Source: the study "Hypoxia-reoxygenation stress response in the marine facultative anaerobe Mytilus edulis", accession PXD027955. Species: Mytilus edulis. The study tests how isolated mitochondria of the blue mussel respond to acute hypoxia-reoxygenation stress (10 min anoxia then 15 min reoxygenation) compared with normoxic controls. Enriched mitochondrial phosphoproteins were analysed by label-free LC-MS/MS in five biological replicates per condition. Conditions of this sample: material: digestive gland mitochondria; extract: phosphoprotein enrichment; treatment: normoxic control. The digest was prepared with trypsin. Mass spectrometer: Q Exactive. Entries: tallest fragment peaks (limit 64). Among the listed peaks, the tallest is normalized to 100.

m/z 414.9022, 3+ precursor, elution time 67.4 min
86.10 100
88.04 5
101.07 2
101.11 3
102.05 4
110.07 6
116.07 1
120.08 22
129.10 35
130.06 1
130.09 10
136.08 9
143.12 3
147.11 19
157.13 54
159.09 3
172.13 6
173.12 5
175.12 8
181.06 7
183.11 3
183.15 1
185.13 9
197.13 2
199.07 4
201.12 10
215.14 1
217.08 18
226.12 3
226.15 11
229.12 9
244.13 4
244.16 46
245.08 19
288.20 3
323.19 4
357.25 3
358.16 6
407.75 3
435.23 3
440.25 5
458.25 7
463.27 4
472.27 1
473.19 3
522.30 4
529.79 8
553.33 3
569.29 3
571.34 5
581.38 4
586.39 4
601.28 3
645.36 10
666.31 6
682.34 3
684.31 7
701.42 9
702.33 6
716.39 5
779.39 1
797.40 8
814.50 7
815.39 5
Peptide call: ALDELDKTIPK
Probability: 99%
Chemical formula: C55H95N13O19
Theoretical neutral mass: 1241.6867 Da
Bonds covered: 8 of 10
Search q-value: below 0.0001
Order not fixed by the main ion series: A1-L2, K7-T8
Annotated peaks: 147.11 y1+ +K, 244.16 y2+ +P, 357.25 y3+ +I, 586.39 y5+ +KT, 701.42 y6+ +D, 814.50 y7+ +L, 407.75 y7++, 472.27 y8++ +E, 529.79 y9++ +D, 185.13 b2+ +AL, 129.10 y1-H2O+, 130.09 y1-NH3+, 226.15 y2-H2O+, 463.27 y8-H2O++, 157.13 a2+, 197.13 int(TI-H2O), 201.12 int(LD-CO), 215.14 int(TI), 217.08 int(DE-CO), 229.12 int(LD), 244.13 int(DK), 245.08 int(DE), 358.16 int(LDE), 473.19 int(DELD), 86.10 imm(L/I), 88.04 imm(D), 101.11 imm(K), 102.05 imm(E)